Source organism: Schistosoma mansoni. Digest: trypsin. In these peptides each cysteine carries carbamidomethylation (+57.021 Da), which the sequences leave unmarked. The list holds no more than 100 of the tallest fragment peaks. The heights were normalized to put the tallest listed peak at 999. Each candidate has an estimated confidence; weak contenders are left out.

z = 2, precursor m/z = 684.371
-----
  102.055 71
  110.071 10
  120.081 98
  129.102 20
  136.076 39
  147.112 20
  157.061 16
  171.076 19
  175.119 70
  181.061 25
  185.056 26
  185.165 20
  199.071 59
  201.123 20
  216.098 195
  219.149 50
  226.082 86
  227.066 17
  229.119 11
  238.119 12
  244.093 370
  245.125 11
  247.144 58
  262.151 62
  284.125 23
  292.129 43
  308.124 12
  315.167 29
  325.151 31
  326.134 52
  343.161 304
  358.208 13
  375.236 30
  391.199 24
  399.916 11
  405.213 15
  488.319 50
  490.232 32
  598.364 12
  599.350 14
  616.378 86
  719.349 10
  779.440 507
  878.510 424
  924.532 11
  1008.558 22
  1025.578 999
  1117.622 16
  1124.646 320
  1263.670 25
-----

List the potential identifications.
NEVFVYQILSR
Match probability: 99%

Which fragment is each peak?
102.055 (immonium E), 120.081 (immonium F), 136.076 (immonium Y), 175.119 (y1), 201.123 (internal-LS), 216.098 (a2), 219.149 (internal-VF-CO), 226.082 (b2-H2O), 227.066 (b2-NH3), 229.119 (internal-EV), 244.093 (b2), 245.125 (y2-NH3), 247.144 (internal-VF), 262.151 (y2), 292.129 (internal-YQ), 315.167 (a3), 325.151 (b3-H2O), 326.134 (b3-NH3), 343.161 (b3), 358.208 (y3-NH3), 375.236 (y3), 391.199 (internal-VYQ), 405.213 (internal-YQI), 488.319 (y4), 490.232 (b4), 598.364 (y5-H2O), 599.350 (y5-NH3), 616.378 (y5), 779.440 (y6), 878.510 (y7), 1008.558 (y8-NH3), 1025.578 (y8), 1124.646 (y9)